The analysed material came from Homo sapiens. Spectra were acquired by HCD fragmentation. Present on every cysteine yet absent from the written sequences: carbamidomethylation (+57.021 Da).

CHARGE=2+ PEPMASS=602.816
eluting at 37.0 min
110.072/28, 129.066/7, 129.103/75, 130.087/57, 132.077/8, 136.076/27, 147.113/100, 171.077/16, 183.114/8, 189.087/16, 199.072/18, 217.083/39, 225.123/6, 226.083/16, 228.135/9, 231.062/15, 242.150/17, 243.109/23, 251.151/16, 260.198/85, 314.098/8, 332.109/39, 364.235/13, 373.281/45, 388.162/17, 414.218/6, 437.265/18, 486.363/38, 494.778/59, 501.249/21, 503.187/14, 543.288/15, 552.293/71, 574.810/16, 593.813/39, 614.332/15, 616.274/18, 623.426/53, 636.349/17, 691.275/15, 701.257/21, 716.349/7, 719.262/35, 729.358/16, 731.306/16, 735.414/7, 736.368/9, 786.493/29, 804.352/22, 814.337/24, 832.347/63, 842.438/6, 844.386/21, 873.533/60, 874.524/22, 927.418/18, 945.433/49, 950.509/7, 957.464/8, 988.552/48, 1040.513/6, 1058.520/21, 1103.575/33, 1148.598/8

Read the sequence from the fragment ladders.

With m/z 602.816 and charge 2+, the precursor has a neutral mass of 1203.617 Da.

Series: y; read from: C-terminus; start: water plus a proton (19.018):
y1 147.113: +128.095 = K
y2 260.198: +113.085 = L/I
y3 373.281: +113.083 = L/I
y4 486.363: +113.082 = L/I
y5 623.426: +137.063 = H
y6 786.493: +163.067 = Y
y8 988.552: +202.059 = a mass that would fit A + M, or D + S
y9 1103.575: +115.023 = perhaps D
Subtracting the last y ion from MH+: 101.05 = T

Start at 1.007 (a proton) and follow the b series from the N-terminus:
b2 217.083: +216.076 = a mass that would fit D + T, or E + S
b3 332.109: +115.026 = D
b ion 719.262: +387.153 = a gap (residues unknown)
b ion 832.347: +113.085 = L/I
b ion 945.433: +113.086 = L/I
b ion 1058.520: +113.087 = L/I
Subtracting water and the last b ion from MH+: 128.09 = K

Joining the ladders at b 332.109 and y 786.493: 87.03 = S

From these steps alone: T[115.023]DSYHLLLK. Leu and Ile weigh the same, so both are written L.

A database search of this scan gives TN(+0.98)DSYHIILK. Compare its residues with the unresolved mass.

115.023 = N(+0.98) (calculated 115.027)
Calculated mass 1203.614 Da; observed 1203.617 Da.

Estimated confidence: 99%
Fragment annotation: [(110.07, "imm(H)"), (129.10, "y1-18"), (130.09, "y1-17"), (136.08, "imm(Y)"), (147.11, "y1"), (189.09, "a2"), (199.07, "b2-18"), (217.08, "b2"), (231.06, "N(+0.98)D internal"), (251.15, "HI internal"), (260.20, "y2"), (314.10, "b3-18"), (332.11, "b3"), (364.24, "HII internal"), (373.28, "y3"), (388.16, "SYH internal"), (414.22, "YHI internal"), (437.27, "y7^2"), (486.36, "y4"), (494.78, "y8^2"), (501.25, "SYHI internal"), (503.19, "DSYH internal"), (543.29, "y9-18^2"), (552.29, "y9^2"), (593.81, "p-18^2"), (623.43, "y5"), (691.28, "a6"), (701.26, "b6-18"), (719.26, "b6"), (786.49, "y6"), (804.35, "a7"), (814.34, "b7-18"), (832.35, "b7"), (927.42, "b8-18"), (945.43, "b8"), (988.55, "y8"), (1040.51, "b9-18"), (1058.52, "b9"), (1103.58, "y9")]